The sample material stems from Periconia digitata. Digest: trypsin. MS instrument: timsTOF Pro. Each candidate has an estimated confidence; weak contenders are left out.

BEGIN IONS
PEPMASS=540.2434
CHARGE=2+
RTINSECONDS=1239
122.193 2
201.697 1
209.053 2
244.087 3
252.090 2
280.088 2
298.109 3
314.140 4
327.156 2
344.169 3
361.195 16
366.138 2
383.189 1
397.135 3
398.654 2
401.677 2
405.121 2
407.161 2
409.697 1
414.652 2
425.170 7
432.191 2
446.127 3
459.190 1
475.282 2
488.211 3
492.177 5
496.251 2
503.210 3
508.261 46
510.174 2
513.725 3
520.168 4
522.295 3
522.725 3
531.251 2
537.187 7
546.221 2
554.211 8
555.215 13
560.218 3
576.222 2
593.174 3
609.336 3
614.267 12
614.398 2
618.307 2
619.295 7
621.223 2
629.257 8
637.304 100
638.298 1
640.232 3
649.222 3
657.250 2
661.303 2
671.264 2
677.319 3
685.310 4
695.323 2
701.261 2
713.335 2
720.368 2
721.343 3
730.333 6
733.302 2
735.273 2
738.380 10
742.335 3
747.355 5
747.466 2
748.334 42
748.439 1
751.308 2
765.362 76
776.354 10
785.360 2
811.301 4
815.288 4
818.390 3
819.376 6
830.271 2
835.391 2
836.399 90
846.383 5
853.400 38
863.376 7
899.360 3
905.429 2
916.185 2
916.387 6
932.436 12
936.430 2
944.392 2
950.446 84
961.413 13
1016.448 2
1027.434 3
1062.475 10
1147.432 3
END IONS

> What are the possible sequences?
ENAQEFWR
ID confidence: very strong
Other contenders: none in contention

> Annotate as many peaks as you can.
[(344.169, "y2-17"), (361.195, "y2"), (383.189, "y5^2+"), (409.697, "y6-18^2+"), (425.170, "b4-18"), (508.261, "y3"), (554.211, "b5-18"), (619.295, "y4-18"), (637.304, "y4"), (747.355, "y5-18"), (748.334, "y5-17"), (765.362, "y5"), (818.390, "y6-18"), (819.376, "y6-17"), (836.399, "y6"), (932.436, "y7-18"), (950.446, "y7")]

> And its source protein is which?
Uncharacterized protein (PDIGIT_LOCUS15482, A0A9W4XZE0), residues 270 to 277.

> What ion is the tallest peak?
The identity of the m/z 637.304 peak is y4: the last 4 residues (EFWR), charge 1+.

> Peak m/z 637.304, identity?
The peak at m/z 637.304 belongs to y4, i.e. the last 4 residues (EFWR), charge 1+.